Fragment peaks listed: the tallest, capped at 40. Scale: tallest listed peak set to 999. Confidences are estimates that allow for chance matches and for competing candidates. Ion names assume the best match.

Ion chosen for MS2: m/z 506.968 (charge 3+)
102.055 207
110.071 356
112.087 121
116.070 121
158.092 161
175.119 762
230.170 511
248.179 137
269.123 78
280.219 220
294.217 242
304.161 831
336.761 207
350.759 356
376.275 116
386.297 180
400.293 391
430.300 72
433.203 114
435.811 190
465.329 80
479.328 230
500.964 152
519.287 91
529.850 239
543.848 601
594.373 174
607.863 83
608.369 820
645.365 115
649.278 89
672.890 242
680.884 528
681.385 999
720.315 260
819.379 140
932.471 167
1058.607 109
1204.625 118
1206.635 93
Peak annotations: E immonium 102.055, R-17 immonium 112.087, y1-17 158.092, y1 175.119, intact tag 230.170, b1^2 294.217, y2 304.161, b2^2 350.759, b3^2 400.293, y3 433.203, b4^2 435.811, b5^2 479.328, p-18^3 500.964, b6^2 543.848, b7^2 608.369, y5 649.278, b8^2 672.890, y6 720.315, y7 819.379, y8 932.471
Proposed sequence: [TMT6plex]-K[TMT6plex]LVASEEER [high, 99%]
Modifications: a TMT 6/10/11-plex tag on the N-terminus and a TMT 6/10/11-plex tag on K1
Formula: C60[13C]8H117N15[15N]2O21
Theoretical neutral mass: 1517.8819 Da
Intensity explained: 62%
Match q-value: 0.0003
Protein: TP53-binding protein 1 (TP53BP1, A0A8V0X611)
Position in protein: 1598-1606
Measured neutral mass: 1517.882 Da
Residues the ladder does not order: none

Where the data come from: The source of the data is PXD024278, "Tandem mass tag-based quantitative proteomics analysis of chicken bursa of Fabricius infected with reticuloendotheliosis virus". organism=Gallus gallus. The study examines how reticuloendotheliosis virus infection changes the proteome of the chicken bursa of Fabricius over time. Uninfected control chickens were compared with chickens 7, 14, 21 and 28 days after intraperitoneal infection, three chickens per group, using TMT labelling with all groups pooled in each multiplexed set. Sample conditions: strain: specific-pathogen-free chicken; material: bursa of Fabricius; fraction: 8. Protease for the digest: trypsin. Note that the data were acquired on Q Exactive Plus with HCD fragmentation.